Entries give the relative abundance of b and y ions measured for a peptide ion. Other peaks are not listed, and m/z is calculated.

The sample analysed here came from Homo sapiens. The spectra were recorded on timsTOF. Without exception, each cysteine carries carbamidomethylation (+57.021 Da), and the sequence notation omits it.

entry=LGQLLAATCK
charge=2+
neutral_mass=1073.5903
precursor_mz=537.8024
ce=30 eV
| mz | Rel. Int. | ion |
| :-: | :-: | :-: |
| 299.171 | 0.35 | b3 |
| 307.143 | 0.20 | y2 |
| 408.191 | 0.41 | y3 |
| 412.255 | 0.69 | b4 |
| 479.228 | 0.43 | y4 |
| 525.340 | 0.16 | b5 |
| 550.265 | 1.00 | y5 |
| 663.349 | 0.82 | y6 |
| 776.433 | 0.33 | y7 |
| 904.492 | 0.34 | y8 |
| 961.514 | 0.27 | y9 |
$$$$

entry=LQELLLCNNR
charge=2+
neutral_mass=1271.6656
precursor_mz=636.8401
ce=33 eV
| mz | Rel. Int. | ion |
| :-: | :-: | :-: |
| 242.150 | 0.18 | b2 |
| 371.193 | 0.70 | b3 |
| 403.205 | 0.53 | y3 |
| 484.277 | 0.85 | b4 |
| 563.235 | 0.82 | y4 |
| 597.361 | 0.66 | b5 |
| 676.320 | 1.00 | y5 |
| 789.404 | 0.80 | y6 |
| 902.488 | 0.55 | y7 |
| 1031.530 | 0.52 | y8 |
| 1159.589 | 0.36 | y9 |
$$$$

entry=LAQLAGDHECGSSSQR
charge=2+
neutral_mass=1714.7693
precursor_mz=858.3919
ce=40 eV
| mz | Rel. Int. | ion |
| :-: | :-: | :-: |
| 313.187 | 0.92 | b3 |
| 426.271 | 0.54 | b4 |
| 497.308 | 0.59 | b5 |
| 564.274 | 0.37 | y5 |
| 621.295 | 0.75 | y6 |
| 669.357 | 0.54 | b7 |
| 781.326 | 1.00 | y7 |
| 806.416 | 0.25 | b8 |
| 910.368 | 0.27 | y8 |
| 1047.427 | 0.25 | y9 |
| 1162.454 | 0.45 | y10 |
| 1219.476 | 0.34 | y11 |
| 1290.513 | 0.23 | y12 |
| 1326.574 | 0.55 | b13 |
| 1403.597 | 0.39 | y13 |
$$$$

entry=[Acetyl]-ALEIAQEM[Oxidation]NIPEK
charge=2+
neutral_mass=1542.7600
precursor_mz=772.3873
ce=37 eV
| mz | Rel. Int. | ion |
| :-: | :-: | :-: |
| 276.155 | 0.15 | y2 |
| 373.208 | 1.00 | y3 |
| 486.292 | 0.14 | y4 |
| 600.335 | 0.15 | y5 |
| 876.413 | 0.10 | y7 |
| 944.439 | 0.10 | b8 |
| 1058.482 | 0.17 | b9 |
| 1171.566 | 0.12 | b10 |
$$$$

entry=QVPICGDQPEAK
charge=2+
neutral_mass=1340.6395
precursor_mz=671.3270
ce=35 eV
| mz | Rel. Int. | ion |
| :-: | :-: | :-: |
| 218.150 | 0.79 | y2 |
| 228.134 | 0.24 | b2 |
| 438.271 | 0.44 | b4 |
| 444.245 | 0.76 | y4 |
| 572.304 | 1.00 | y5 |
| 687.331 | 0.69 | y6 |
| 744.352 | 0.85 | y7 |
| 904.383 | 0.45 | y8 |
| 1017.467 | 0.41 | y9 |
| 1114.520 | 0.89 | y10 |
| 1124.504 | 0.95 | b10 |
| 1195.541 | 0.24 | b11 |
| 1213.588 | 0.24 | y11 |
$$$$

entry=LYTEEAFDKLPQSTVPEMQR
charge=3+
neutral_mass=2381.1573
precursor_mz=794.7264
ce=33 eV
| mz | Rel. Int. | ion |
| :-: | :-: | :-: |
| 507.245 | 0.37 | b4 |
| 549.261 | 0.88 | b9^2 |
| 586.790 | 0.44 | y10^2 |
| 636.288 | 0.58 | b5 |
| 643.332 | 0.50 | y11^2 |
| 660.313 | 1.00 | y5 |
| 707.325 | 0.67 | b6 |
| 759.382 | 0.17 | y6 |
| 761.875 | 0.39 | b13^2 |
| 947.461 | 0.27 | y8 |
| 1002.988 | 0.34 | y17^2 |
| 1053.512 | 0.25 | y18^2 |
| 1097.515 | 0.47 | b9 |
| 1172.573 | 0.17 | y10 |
$$$$

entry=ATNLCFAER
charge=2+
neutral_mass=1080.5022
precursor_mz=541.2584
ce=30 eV
| mz | Rel. Int. | ion |
| :-: | :-: | :-: |
| 287.135 | 0.38 | b3 |
| 304.162 | 0.24 | y2 |
| 375.199 | 0.52 | y3 |
| 400.219 | 0.12 | b4 |
| 522.267 | 0.72 | y4 |
| 560.250 | 0.28 | b5 |
| 682.298 | 1.00 | y5 |
| 707.318 | 0.29 | b6 |
| 778.355 | 0.21 | b7 |
| 795.382 | 0.46 | y6 |
| 909.425 | 0.29 | y7 |
$$$$

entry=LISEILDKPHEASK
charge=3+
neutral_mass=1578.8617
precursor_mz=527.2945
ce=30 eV
| mz | Rel. Int. | ion |
| :-: | :-: | :-: |
| 227.175 | 0.08 | b2 |
| 234.145 | 0.05 | y2 |
| 305.182 | 0.13 | y3 |
| 314.207 | 0.13 | b3 |
| 334.672 | 0.30 | y6^2 |
| 398.719 | 0.25 | y7^2 |
| 434.225 | 0.29 | y4 |
| 443.250 | 0.30 | b4 |
| 512.775 | 0.51 | y9^2 |
| 569.317 | 0.37 | y10^2 |
| 571.283 | 0.18 | y5 |
| 633.838 | 0.27 | y11^2 |
| 668.336 | 0.39 | y6 |
| 677.354 | 1.00 | y12^2 |
| 733.896 | 0.25 | y13^2 |
| 784.445 | 0.06 | b7 |
| 796.431 | 0.20 | y7 |
| 911.458 | 0.24 | y8 |
| 1024.542 | 0.56 | y9 |
| 1137.626 | 0.19 | y10 |
$$$$